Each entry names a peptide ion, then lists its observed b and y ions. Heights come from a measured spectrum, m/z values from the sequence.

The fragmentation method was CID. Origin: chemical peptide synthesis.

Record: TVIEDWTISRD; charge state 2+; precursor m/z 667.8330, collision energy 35
(201.1234 0.120) "b2"
(290.1459 0.160) "y2"
(314.2074 0.120) "b3"
(377.1779 0.500) "y3"
(443.2500 0.120) "b4"
(490.2620 0.360) "y4"
(558.2770 0.220) "b5"
(567.7749 0.920) "y9^2"
(591.3097 0.500) "y5"
(601.3142 1.000) "b10^2"
(617.3091 0.040) "y10^2"
(744.3563 0.200) "b6"
(777.3890 0.340) "y6"
(845.4039 0.160) "b7"
(892.4159 0.460) "y7"
(958.4880 0.200) "b8"
(1021.4585 0.540) "y8"
(1045.5200 0.080) "b9"
(1134.5426 0.980) "y9"

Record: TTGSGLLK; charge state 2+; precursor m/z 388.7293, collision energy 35
(147.1128 0.030) "y1"
(203.1026 0.340) "b2"
(260.1969 0.050) "y2"
(338.2054 0.040) "y7^2"
(347.1561 0.020) "b4"
(373.2809 0.010) "y3"
(430.3024 0.040) "y4"
(517.2617 0.060) "b6"
(574.3559 1.000) "y6"
(630.3457 0.020) "b7"
(675.4036 0.040) "y7"

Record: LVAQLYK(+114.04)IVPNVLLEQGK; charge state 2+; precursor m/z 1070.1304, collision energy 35
(332.1928 0.010) "y3"
(412.2554 0.020) "b4"
(461.2354 0.030) "y4"
(525.3395 0.030) "b5"
(574.3195 0.040) "y5"
(687.4036 0.060) "y6"
(688.4028 0.080) "b6"
(726.4327 0.010) "y12^2"
(786.4720 0.020) "y7"
(807.9643 0.020) "y13^2"
(864.5063 0.020) "y14^2"
(900.5149 0.030) "y8"
(928.5356 0.030) "y15^2"
(930.5407 0.200) "b7"
(964.0542 0.090) "y16^2"
(997.0777 0.020) "b17^2"
(997.5677 1.000) "y9"
(1013.5884 0.100) "y17^2"
(1043.6248 0.230) "b8"
(1096.6361 0.460) "y10"
(1142.6932 0.440) "b9"
(1209.7201 0.330) "y11"
(1353.7889 0.010) "b11"
(1451.8580 0.200) "y12"
(1452.8573 0.100) "b12"
(1565.9414 0.040) "b13"
(1614.9214 0.140) "y13"
(1679.0254 0.050) "b14"
(1728.0054 0.030) "y14"
(1808.0680 0.040) "b15"
(1936.1266 0.010) "b16"

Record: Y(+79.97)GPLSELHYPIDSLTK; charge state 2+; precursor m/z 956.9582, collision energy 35
(301.0584 0.010) "b2"
(361.2445 0.020) "y3"
(398.1112 0.030) "b3"
(448.2766 0.320) "y4"
(511.1952 0.030) "b4"
(563.3035 0.110) "y5"
(593.8270 0.010) "y10^2"
(598.2272 0.020) "b5"
(619.2681 0.010) "b10^2"
(676.3876 0.050) "y6"
(701.8643 0.110) "y12^2"
(727.2698 0.040) "b6"
(733.3236 0.040) "b12^2"
(758.4063 0.020) "y13^2"
(773.4404 1.000) "y7"
(776.8396 0.040) "b13^2"
(806.9327 0.290) "y14^2"
(833.3817 0.020) "b14^2"
(835.4434 0.060) "y15^2"
(840.3539 0.130) "b7"
(883.9055 0.080) "b15^2"
(936.5037 0.650) "y8"
(977.4128 0.430) "b8"
(1073.5626 0.480) "y9"
(1140.4762 0.900) "b9"
(1186.6466 0.300) "y10"
(1237.5289 0.020) "b10"
(1315.6892 0.180) "y11"
(1350.6130 0.180) "b11"
(1402.7213 0.270) "y12"
(1465.6399 0.530) "b12"
(1515.8053 0.020) "y13"
(1552.6720 0.030) "b13"
(1665.7560 0.040) "b14"
(1766.8037 0.020) "b15"